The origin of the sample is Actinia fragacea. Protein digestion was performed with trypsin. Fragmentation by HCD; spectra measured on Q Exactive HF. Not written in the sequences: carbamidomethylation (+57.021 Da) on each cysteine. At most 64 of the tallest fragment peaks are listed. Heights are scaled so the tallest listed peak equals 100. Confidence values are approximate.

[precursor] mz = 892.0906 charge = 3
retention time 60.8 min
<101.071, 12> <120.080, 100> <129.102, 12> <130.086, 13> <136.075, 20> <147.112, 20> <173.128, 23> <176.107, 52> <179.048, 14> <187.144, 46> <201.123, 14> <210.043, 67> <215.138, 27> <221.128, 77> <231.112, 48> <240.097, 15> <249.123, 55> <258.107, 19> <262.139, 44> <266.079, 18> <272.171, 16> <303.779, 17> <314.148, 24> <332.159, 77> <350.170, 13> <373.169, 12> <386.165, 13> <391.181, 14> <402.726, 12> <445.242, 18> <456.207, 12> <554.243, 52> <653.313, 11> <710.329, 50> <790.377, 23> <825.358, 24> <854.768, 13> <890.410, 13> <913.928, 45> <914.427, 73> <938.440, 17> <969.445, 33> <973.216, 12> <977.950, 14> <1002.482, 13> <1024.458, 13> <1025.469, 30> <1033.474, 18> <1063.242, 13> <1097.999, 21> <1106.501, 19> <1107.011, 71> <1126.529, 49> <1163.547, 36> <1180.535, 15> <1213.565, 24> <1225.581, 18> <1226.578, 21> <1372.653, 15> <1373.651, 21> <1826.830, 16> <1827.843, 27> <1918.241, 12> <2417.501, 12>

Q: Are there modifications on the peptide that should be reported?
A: No reportable modification.

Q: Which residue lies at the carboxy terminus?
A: That is lysine (K).

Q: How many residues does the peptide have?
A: The peptide has 23 residues.

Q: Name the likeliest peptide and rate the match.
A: FTTIEQQPYGHFVTSIDGVYEDK (99%)

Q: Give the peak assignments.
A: [(147.112, "y1"), (262.139, "y2"), (391.181, "y3"), (554.243, "y4"), (653.313, "y5"), (710.329, "y6"), (825.358, "y7"), (938.440, "y8"), (1025.469, "y9"), (1126.529, "y10"), (1225.581, "y11"), (1372.653, "y12"), (1826.830, "y16"), (913.928, "y16^2+"), (977.950, "y17^2+"), (1106.501, "y19^2+"), (1213.565, "y21^2+"), (249.123, "b2"), (350.170, "b3"), (129.102, "y1-18"), (130.086, "y1-17"), (373.169, "y3-18"), (969.445, "y17-17^2+"), (1033.474, "y18-17^2+"), (1097.999, "y19-17^2+"), (231.112, "b2-18"), (332.159, "b3-18"), (445.242, "b4-18"), (1002.482, "b18-18^2+"), (221.128, "a2"), (173.128, "int(VT-28)"), (187.144, "int(TI-28)"), (201.123, "int(VT)"), (215.138, "int(TI)"), (240.097, "int(EQ-18)"), (258.107, "int(EQ)"), (386.165, "int(EQQ)"), (101.071, "Q immonium"), (120.080, "F immonium"), (136.075, "Y immonium"), (914.427, "y16^2+ iso1"), (1226.578, "y11 iso1"), (1373.651, "y12 iso1"), (1827.843, "y16 iso1")]